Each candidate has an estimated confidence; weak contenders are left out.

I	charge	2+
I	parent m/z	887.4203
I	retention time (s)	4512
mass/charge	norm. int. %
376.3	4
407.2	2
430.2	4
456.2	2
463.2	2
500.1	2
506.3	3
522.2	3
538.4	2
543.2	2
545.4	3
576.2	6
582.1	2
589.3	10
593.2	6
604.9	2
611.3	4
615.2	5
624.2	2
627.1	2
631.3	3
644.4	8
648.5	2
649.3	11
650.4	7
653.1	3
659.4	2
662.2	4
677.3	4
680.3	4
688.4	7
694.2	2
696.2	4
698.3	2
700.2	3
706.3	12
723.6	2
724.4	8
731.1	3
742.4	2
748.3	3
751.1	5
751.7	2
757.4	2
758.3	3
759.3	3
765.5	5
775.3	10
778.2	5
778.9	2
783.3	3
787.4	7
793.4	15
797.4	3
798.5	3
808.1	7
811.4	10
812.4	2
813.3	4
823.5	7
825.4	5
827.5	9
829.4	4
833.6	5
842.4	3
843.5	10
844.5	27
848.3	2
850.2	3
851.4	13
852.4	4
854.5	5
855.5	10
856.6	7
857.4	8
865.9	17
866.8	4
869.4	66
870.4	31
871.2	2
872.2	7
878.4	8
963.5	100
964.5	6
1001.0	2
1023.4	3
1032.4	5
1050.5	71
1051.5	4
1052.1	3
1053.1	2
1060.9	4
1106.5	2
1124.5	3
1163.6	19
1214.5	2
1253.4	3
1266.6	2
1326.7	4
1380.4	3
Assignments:
963.5  y6
1050.5  y7
1163.6  y8
793.4  b7-H2O
706.3  b6-H2O
811.4  b7
724.4  b6
650.4  y3
593.2  b5-H2O
964.5  y6 13C
1326.7  y9
1051.5  y7 13C
376.3  y1
611.3  b5
430.2  b4-H2O
1124.5  b10
1023.4  b9
812.4  b7 13C
1106.5  b10-H2O
Top hit: LSSC[Carbamidomethyl]YLSPDTNC[Carbamidomethyl]K[TMT6plex]
ID confidence: confident
Next best: -
PTMs: carbamidomethylation on C4, carbamidomethylation on C12 and a TMT 6/10/11-plex tag on K13
Chemical formula: C71[13C]4H121N18[15N]O26S2
Mass error: -0.9 ppm
Protein match: CD109 antigen (Cd109, Q8R422)
Order taken from the database: L1-C4, P8-D9, N11-C12

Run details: In terms of species, the sample is from Mus musculus. Digestion protease: trypsin. Note that fragmentation was by CID. Fragment tolerance: 0.5 m/z.